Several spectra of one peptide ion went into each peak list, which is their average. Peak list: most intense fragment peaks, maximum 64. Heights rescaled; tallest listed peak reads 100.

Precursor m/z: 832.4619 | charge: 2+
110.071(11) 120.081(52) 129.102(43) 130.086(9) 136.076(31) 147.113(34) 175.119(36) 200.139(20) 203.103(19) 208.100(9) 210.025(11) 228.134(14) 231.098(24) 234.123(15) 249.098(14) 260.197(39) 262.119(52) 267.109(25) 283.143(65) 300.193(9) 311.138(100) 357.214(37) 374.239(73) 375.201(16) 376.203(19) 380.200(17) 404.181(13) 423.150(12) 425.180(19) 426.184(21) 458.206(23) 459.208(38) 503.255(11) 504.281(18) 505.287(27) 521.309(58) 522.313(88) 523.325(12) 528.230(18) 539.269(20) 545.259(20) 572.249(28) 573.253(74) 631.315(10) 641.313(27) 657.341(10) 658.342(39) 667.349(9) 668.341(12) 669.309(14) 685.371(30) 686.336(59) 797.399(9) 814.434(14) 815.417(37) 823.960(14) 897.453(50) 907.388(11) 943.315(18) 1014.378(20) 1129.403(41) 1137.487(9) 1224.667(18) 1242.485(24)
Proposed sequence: EHIENYHLLLAALK
Match probability: 90%
Elemental formula: C77H122N20O21
Share of listed intensity explained: 14%
Bonds covered: 4 of 13
Fragment annotation: 110.07: imm(H); 129.10: y1-H2O; 130.09: y1-NH3; 136.08: imm(Y); 147.11: y1; 249.10: b2-H2O; 260.20: y2; 267.11: b2; 658.34: b11-H2O++; 667.35: b11++

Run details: Taxon: Escherichia coli. The peptide ions were fragmented by HCD.